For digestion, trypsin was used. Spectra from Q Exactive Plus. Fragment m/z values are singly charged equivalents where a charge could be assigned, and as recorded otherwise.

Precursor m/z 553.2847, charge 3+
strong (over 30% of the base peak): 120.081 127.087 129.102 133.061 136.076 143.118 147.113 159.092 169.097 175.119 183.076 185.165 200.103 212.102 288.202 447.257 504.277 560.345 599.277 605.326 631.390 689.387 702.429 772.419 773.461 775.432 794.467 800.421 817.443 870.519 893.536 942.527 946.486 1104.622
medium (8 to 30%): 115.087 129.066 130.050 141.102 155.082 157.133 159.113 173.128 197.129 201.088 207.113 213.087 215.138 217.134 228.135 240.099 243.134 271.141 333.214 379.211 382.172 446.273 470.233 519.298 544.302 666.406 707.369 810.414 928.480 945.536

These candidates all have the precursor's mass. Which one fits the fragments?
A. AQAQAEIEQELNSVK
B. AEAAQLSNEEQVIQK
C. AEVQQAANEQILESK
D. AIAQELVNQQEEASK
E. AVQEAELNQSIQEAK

A = AQAQAEIEQELNSVK.

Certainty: firm, 99%
Peaks accounted for: 129.102 y1-H2O, 147.113 y1, 183.076 b2-NH3, 200.103 b2, 271.141 b3, 333.214 y3, 382.172 b4-NH3, 447.257 y4, 470.233 b5, 560.345 y5, 599.277 b6, 689.387 y6, 800.421 y7-NH3, 817.443 y7, 928.480 y8-H2O, 946.486 y8